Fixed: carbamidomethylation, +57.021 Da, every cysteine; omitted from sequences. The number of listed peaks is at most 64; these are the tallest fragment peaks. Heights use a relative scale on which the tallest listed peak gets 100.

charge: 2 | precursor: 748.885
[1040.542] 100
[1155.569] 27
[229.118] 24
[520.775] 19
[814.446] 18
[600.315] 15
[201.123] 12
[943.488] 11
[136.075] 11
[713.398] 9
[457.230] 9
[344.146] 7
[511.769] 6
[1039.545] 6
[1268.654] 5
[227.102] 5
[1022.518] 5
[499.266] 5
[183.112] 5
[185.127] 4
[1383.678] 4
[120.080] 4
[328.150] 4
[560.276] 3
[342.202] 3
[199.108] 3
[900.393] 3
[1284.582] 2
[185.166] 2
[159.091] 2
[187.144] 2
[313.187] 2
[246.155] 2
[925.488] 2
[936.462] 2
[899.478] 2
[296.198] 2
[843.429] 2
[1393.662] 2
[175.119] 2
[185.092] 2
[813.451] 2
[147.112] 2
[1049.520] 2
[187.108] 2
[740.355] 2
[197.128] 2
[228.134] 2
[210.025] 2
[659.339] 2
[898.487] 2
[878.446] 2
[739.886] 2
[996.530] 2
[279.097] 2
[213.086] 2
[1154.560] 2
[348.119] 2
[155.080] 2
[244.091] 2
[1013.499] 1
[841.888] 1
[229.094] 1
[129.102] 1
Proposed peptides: {"LDIDPETITWQR(+10.01)": 0.99}
Modifications: a heavy SILAC label on R12
Theoretical neutral mass: 1495.7546 Da
Bonds covered: 11 of 11
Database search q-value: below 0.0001
Source protein: C-1-tetrahydrofolate synthase, cytoplasmic (MTHFD1, P11586)
Species: Homo sapiens
Assigned peaks: 185.127 [y1 +R(+10.01)]; 313.187 [y2 +Q]; 499.266 [y3 +W]; 600.315 [y4 +T]; 713.398 [y5 +I]; 814.446 [y6 +T]; 943.488 [y7 +E]; 1040.542 [y8 +P]; 520.775 [y8++]; 1155.569 [y9 +D]; 1268.654 [y10 +I]; 1383.678 [y11 +D]; 229.118 [b2 +LD]; 342.202 [b3 +I]; 457.230 [b4 +D]; 511.769 [y8-H2O++]; 201.123 [a2]; 739.886 [precursor-H2O++]; 185.092 [DP-CO internal]; 199.108 [PE-CO internal]; 213.086 [DP internal]; 227.102 [PE internal]; 328.150 [PET internal]; 344.146 [DID internal]; 159.091 [imm(W)]

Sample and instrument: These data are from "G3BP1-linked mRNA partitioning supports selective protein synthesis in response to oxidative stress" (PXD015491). Organism of origin: Homo sapiens. Protein digestion was performed with trypsin. Instrument: Orbitrap Fusion Lumos, HCD.